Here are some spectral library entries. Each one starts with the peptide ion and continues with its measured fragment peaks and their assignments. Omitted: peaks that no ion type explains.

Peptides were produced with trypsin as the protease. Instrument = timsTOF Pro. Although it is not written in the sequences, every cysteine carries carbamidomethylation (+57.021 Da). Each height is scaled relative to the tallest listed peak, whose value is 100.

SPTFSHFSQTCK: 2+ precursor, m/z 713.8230
286.136 2 b_3, 307.143 3 y_2, 408.188 4 y_3, 445.211 2 y_7-H2O++, 454.208 3 y_7++, 497.719 2 y_8++, 502.233 2 b_5-H2O, 520.243 2 b_5,
536.256 3 y_4, 612.780 3 y_10-H2O++, 623.279 7 y_5, 657.303 2 b_6, 670.306 10 y_11++, 717.336 2 internal-PTFSHF, 770.351 12 y_6, 804.362 3 b_7,
873.385 2 b_8-H2O, 874.384 2 b_8-H2O isotope, 907.406 10 y_7, 994.441 4 y_8, 995.444 4 y_8 isotope, 1002.438 4 b_9-NH3, 1120.491 2 b_10, 1141.511 4 y_9,
1426.635 100 precursor
Assignment confidence: very strong

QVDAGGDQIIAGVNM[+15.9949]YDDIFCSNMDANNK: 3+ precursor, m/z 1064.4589
326.136 6 b_3-NH3, 561.260 33 y_5, 600.739 17 y_10++, 643.263 20 b_7, 657.287 10 y_11++, 692.303 20 y_6, 771.322 44 b_8, 806.340 30 y_7,
867.378 25 b_9-NH3, 884.407 65 b_9, 893.382 64 y_8, 997.492 100 b_10, 1053.406 75 y_9, 1068.521 46 b_11, 1125.550 15 b_12, 1200.467 63 y_10,
1224.614 36 b_13, 1485.696 48 b_15, 1967.745 69 y_16, 1991.896 35 b_19, 2123.841 34 y_18, 2177.852 19 y_19-NH3, 2194.871 94 y_19, 2290.940 14 y_20-NH3,
2307.958 67 y_20
Assignment confidence: strong

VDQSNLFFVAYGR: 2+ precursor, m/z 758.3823
343.162 12 b_3, 395.199 18 y_3, 430.195 8 b_4, 445.165 9 internal-DQSN, 466.239 49 y_4, 544.234 7 b_5, 565.304 28 y_5, 640.289 12 b_6-NH3,
642.327 9 y_11-H2O++, 651.324 4 y_11++, 657.318 13 b_6, 712.374 81 y_6, 787.357 6 b_7-NH3, 859.441 100 y_7, 972.529 30 y_8, 1086.566 16 y_9,
1173.595 10 y_10
Assignment confidence: very strong

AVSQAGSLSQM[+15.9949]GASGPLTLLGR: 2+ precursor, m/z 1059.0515
345.225 2 y_3, 386.201 1 b_4, 440.210 2 b_5-NH3, 457.237 2 b_5, 458.306 6 y_4, 496.250 2 b_6-H2O, 559.354 4 y_5, 601.287 2 b_7,
696.366 7 b_8-H2O, 714.375 4 b_8, 769.485 2 y_7, 801.405 6 b_9, 826.513 6 y_8, 866.452 2 y_18++, 913.542 3 y_9, 929.468 2 b_10,
1041.599 4 y_11, 1076.511 2 b_11, 1188.643 2 y_12, 1403.727 3 y_14, 1947.000 9 y_20, 2117.092 100 precursor
Assignment confidence: very strong

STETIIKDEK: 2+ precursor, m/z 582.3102
258.146 18 y_2-H2O, 276.154 9 y_2, 391.181 32 y_3, 419.174 7 b_4, 514.247 26 b_5-H2O, 519.271 42 y_4, 529.789 9 y_9-H2O++, 632.358 100 y_5,
727.426 8 y_6-H2O, 745.440 48 y_6, 846.490 76 y_7, 888.460 28 b_8, 957.521 22 y_8-H2O, 975.534 12 y_8
Assignment confidence: very strong